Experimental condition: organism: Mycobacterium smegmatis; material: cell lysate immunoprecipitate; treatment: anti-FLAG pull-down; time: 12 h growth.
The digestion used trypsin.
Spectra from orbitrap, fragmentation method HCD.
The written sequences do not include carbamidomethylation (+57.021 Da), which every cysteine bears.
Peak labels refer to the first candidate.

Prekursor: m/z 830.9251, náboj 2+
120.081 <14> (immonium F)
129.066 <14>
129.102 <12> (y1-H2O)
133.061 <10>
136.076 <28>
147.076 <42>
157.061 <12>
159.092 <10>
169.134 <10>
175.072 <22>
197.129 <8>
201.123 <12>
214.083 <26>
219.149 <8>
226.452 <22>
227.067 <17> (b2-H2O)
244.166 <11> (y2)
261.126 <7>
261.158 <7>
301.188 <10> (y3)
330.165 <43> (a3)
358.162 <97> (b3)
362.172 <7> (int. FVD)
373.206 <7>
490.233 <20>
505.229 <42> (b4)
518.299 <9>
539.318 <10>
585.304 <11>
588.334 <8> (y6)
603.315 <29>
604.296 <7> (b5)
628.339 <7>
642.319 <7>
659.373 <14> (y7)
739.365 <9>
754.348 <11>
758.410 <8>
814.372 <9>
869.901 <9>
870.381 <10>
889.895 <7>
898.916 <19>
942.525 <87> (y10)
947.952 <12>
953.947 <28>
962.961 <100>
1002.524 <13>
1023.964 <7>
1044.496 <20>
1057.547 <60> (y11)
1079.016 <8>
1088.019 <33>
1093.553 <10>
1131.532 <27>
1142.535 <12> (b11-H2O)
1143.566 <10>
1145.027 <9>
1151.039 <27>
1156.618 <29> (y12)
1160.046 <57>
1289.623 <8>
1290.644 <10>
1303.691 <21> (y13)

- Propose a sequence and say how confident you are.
    (+42.01)-SDIFVDPSVASTVGPK | 99%

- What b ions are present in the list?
  b3, b4 and b5.

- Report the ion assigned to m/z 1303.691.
  m/z 1303.691 is due to y13, that is, the last 13 residues (FVDPSVASTVGPK), charge 1+.

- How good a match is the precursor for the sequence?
  The calculated m/z equals 830.9251; accordingly, the error equals 0.0 ppm.

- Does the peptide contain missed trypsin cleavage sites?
  None.